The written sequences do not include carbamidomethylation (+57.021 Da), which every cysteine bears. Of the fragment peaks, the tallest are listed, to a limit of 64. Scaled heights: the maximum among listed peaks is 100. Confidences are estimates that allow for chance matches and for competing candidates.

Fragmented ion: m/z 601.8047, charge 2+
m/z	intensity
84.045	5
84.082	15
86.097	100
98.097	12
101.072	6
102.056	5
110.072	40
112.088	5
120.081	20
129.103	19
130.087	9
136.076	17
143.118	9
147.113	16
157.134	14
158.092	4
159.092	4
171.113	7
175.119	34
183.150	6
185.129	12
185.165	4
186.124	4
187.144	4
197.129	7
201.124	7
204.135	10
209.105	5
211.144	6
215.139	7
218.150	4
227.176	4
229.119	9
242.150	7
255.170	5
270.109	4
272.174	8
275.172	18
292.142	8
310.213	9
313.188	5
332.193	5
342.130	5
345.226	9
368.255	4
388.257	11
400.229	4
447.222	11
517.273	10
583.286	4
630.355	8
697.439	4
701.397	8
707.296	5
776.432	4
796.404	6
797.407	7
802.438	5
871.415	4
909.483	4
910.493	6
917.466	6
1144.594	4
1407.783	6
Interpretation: GDLDTALGDGLR
Conf.: 0.99
Bonds covered: 7 of 11 | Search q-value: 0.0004 | Organism: Streptomyces rimosus | Residues whose order the peaks leave open: G1-L3, G8-D9, G10-L11
Peak labels:
86.097 → Imm-L/I
112.088 → Imm-R-NH3
158.092 → y1-NH3
175.119 → y1
242.150 → int(ALG)
345.226 → y3
517.273 → y5
630.355 → y6
701.397 → y7
802.438 → y8
917.466 → y9

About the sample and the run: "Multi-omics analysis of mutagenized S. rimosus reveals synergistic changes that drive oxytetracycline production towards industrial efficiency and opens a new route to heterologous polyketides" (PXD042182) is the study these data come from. The specimen is from Streptomyces rimosus subsp. rimosus. Sample conditions: material: cells. The sample was digested using trypsin. Mass spectrometer used: Q Exactive HF. Multiply charged fragments may be listed at their singly charged m/z, since the data were charge-deconvoluted.